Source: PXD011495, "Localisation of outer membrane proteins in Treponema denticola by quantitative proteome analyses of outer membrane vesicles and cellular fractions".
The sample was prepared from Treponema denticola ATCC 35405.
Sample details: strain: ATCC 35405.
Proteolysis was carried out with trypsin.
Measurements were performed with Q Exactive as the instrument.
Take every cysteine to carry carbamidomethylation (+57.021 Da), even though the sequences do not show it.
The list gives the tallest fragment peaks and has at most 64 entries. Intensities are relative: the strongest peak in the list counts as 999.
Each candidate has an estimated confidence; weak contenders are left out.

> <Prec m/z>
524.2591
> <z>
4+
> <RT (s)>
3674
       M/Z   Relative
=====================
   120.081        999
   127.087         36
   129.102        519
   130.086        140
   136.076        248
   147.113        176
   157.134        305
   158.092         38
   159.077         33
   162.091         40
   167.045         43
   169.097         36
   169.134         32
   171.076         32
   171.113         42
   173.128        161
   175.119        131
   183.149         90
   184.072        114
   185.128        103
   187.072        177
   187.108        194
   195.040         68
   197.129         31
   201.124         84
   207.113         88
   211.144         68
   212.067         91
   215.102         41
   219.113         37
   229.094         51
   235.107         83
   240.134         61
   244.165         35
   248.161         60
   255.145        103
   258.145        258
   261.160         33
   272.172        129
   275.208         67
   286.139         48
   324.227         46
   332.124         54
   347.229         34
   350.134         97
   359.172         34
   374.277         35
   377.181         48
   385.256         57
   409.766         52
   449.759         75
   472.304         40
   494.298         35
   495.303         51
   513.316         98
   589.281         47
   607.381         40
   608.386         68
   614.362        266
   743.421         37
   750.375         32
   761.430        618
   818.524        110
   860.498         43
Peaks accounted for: [(147.113, "y1"), (275.208, "y2"), (374.277, "y3"), (185.128, "b2"), (129.102, "y1-H2O"), (130.086, "y1-NH3"), (157.134, "a2"), (332.124, "internal FSD-H2O"), (350.134, "internal FSD"), (120.081, "F immonium")]
First choice: AIFSDFASIENHSADDVKK [tentative, 60%]
Precursor neutral mass: 2093.007 Da